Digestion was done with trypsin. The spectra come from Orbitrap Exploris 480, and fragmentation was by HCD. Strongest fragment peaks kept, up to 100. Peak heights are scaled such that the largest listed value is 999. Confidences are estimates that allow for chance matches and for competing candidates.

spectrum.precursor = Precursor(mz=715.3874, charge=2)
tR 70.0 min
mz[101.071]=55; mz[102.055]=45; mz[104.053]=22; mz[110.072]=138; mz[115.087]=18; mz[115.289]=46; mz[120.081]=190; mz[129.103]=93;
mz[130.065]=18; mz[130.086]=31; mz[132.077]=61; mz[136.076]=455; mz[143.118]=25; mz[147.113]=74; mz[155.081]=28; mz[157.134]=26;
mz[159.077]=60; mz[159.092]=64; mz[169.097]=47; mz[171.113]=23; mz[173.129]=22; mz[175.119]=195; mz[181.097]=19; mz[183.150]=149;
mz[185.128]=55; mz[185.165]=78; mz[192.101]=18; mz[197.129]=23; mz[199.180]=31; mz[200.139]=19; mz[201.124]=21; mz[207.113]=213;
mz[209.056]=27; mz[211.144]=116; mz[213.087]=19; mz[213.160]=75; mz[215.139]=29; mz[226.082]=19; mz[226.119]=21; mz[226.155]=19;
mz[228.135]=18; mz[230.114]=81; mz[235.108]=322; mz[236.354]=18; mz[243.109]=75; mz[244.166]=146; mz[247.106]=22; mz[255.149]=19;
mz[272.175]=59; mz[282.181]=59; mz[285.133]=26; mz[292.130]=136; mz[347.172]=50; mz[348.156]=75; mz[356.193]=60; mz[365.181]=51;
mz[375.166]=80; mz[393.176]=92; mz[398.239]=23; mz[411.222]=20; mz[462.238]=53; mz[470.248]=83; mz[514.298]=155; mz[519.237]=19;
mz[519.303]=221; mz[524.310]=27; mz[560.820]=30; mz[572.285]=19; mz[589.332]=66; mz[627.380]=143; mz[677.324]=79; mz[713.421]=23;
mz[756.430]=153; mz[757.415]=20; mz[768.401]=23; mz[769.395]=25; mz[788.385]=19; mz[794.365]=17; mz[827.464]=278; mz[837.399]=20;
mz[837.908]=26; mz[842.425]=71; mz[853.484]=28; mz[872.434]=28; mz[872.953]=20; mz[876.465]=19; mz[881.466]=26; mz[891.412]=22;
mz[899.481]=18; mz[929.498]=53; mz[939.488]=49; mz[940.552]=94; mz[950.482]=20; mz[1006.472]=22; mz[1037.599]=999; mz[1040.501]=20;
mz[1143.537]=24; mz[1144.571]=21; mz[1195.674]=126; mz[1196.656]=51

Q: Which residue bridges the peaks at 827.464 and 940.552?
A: The match is leucine or isoleucine (L/I): gap 113.088, residue mass 113.084.

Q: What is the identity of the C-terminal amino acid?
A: R = arginine.

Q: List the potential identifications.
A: YAGTPLAELPIER
Reliability: 0.99

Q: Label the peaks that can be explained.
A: 102.055 (E immonium), 136.076 (Y immonium), 157.134 (internal LA-CO), 159.077 (internal GT), 175.119 (y1), 183.150 (internal PL-CO), 185.128 (internal LA), 207.113 (a2), 211.144 (internal PL), 230.114 (internal AGT), 235.108 (b2), 282.181 (internal PLA), 292.130 (b3), 365.181 (a4), 375.166 (b4-H2O), 393.176 (b4), 411.222 (internal PLAE), 514.298 (y4), 519.303 (y9 2+), 524.310 (internal PLAEL), 560.820 (y10-H2O 2+), 589.332 (y11-H2O 2+), 627.380 (y5), 756.430 (y6), 827.464 (y7), 940.552 (y8), 1037.599 (y9), 1195.674 (y11)

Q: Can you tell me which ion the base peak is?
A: Assignment for m/z 1037.599: y9, i.e. the last 9 residues (PLAELPIER), charge 1+.

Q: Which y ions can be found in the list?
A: y1, y4, y5, y6, y7, y8, y9 and y11.

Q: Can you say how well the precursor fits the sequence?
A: The calculated m/z is 715.3879, so the error is -0.7 ppm.